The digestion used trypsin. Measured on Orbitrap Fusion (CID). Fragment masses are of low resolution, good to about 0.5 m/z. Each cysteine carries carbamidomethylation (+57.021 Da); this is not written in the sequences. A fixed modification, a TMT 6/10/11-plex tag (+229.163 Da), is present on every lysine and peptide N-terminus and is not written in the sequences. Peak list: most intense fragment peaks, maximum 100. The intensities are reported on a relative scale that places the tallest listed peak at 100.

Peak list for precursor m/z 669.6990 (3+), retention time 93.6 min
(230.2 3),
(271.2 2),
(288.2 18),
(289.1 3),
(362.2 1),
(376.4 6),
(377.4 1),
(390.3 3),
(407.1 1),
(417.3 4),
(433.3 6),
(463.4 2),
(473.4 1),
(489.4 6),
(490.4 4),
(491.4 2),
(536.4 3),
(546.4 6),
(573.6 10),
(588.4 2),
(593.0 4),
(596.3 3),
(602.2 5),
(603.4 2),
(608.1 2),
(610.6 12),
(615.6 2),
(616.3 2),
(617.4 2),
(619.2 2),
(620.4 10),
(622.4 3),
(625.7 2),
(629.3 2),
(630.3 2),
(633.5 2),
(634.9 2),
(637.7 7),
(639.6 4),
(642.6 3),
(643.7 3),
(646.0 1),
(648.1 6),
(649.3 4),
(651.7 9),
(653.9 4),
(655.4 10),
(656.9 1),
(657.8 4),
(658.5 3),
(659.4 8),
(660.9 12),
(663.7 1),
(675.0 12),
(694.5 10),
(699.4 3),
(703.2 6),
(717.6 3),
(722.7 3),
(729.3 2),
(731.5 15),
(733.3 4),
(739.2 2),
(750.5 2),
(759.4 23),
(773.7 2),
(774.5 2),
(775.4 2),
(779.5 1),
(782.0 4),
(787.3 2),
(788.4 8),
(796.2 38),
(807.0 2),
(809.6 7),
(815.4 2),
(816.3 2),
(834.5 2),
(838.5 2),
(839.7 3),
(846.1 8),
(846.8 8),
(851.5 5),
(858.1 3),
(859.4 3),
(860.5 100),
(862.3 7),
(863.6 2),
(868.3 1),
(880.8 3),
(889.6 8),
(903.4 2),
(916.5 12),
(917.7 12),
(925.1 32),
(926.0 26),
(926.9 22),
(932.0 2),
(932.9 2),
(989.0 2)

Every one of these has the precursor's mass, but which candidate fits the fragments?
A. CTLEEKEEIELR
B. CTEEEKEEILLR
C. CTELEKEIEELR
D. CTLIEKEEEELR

Selected: C, CTELEKEIEELR. Per candidate, the matched b and y ions number 17 for A, 10 for B, 20 for C and 15 for D.

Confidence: 99%
Peak assignments: 288.2 (y2); 390.3 (b1); 417.3 (y3); 546.4 (y4); 573.6 (y7 2+); 610.6 (b6 2+); 620.4 (b3); 659.4 (y5); 675.0 (b7 2+); 694.5 (y9 2+); 731.5 (b8 2+); 733.3 (b4); 788.4 (y6); 796.2 (b9 2+); 809.6 (y11 2+); 860.5 (b10 2+)